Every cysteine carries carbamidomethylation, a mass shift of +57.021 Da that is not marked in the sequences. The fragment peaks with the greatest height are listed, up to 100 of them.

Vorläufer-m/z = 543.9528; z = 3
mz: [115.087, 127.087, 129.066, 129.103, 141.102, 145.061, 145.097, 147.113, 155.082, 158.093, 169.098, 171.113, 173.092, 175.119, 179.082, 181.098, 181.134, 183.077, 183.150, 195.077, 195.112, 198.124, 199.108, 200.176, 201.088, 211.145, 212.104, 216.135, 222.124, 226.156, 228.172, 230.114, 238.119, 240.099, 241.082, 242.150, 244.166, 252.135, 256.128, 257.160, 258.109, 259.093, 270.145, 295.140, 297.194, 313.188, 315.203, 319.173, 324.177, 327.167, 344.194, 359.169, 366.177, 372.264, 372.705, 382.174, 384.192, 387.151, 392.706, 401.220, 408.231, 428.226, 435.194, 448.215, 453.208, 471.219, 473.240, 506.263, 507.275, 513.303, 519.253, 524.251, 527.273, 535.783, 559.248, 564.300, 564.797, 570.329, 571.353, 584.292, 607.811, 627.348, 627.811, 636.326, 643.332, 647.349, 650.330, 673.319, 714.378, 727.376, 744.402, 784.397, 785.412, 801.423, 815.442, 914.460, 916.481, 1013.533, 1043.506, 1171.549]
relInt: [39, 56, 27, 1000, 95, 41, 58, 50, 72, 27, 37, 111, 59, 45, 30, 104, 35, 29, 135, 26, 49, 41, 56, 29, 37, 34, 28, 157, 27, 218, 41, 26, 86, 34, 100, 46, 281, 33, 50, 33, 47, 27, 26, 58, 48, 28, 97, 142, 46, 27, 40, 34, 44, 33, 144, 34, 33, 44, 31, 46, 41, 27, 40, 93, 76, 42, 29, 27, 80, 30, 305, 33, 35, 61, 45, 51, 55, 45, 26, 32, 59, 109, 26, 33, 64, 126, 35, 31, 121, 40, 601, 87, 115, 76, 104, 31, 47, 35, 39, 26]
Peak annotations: no ion series assigned
Suggested sequence: no peptide assigned

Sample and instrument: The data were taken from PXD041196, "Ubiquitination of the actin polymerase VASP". Material from Homo sapiens was analysed. Recorded for this sample: strain: HEK293; material: immunoprecipitated Myc-VASP gel band; genotype: overexpression of Myc-tagged human VASP; treatment: MG-132; dose: 10 µM; time: 1 h; extract: Myc immunoprecipitation. Digestion enzyme: trypsin. Recorded with HCD fragmentation (instrument: Q Exactive HF).